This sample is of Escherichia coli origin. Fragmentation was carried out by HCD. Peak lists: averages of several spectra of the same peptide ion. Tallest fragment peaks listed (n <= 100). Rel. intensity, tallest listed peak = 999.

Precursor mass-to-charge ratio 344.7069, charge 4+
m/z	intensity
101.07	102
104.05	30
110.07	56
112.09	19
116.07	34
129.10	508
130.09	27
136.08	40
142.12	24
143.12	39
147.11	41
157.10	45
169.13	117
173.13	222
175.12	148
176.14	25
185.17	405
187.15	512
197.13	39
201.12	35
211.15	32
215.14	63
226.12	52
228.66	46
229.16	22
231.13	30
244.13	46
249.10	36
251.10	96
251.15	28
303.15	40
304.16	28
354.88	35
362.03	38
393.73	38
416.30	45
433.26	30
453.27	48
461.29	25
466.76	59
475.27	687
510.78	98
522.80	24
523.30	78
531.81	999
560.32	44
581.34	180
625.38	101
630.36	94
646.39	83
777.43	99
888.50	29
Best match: TLVLYRPTKER
Match probability: 0.99
Intensity explained: 53%; Protein's organism: Escherichia coli; Stretches of unproven order: T1-L2, P7-K9
Assigned peaks:
112.09: R-NH3 immonium
136.08: Y immonium
175.12: y1
187.15: a2
197.13: b2-H2O
215.14: b2
304.16: y2
354.88: y8^3
393.73: y6^2
433.26: internal LYR
466.76: y7-NH3^2
475.27: y7^2
522.80: y8-H2O^2
523.30: y8-NH3^2
531.81: y8^2
581.34: y9^2
630.36: y5